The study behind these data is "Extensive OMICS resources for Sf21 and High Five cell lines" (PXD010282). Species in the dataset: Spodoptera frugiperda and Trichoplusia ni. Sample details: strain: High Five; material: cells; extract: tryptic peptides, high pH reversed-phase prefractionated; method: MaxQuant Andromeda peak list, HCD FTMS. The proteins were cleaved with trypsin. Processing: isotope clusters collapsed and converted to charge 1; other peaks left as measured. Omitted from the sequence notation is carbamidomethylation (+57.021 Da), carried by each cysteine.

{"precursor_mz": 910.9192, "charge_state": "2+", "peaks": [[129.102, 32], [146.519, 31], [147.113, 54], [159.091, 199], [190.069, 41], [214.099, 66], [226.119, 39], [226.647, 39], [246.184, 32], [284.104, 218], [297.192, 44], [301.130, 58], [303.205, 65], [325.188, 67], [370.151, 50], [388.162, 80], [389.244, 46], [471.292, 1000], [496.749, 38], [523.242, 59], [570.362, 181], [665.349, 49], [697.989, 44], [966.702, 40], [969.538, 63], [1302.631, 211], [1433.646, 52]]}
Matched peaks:
ion	m/z
y1 +K	147.11
y2 +V	246.18
y3 +G	303.21
y5 +PA	471.29
y6 +V	570.36
y10	969.54
y13 +SDM	1302.63
b2 +WN	301.13
b3 +S	388.16
y1-H2O	129.10
b2-NH3	284.10
b3-H2O	370.15
internal-PAG	226.12
internal-VPAG	325.19
Imm-W	159.09
Possible sequences: {"WNSMSDMENGVVPAGVK": 0.99}
PTMs: none
Calculated mass: 1819.8233 Da
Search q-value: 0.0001
From protein: alpha-1,2-Mannosidase (LOC113495555, A0A7E5VP90)
Residues: 592-608
Organism: Trichoplusia ni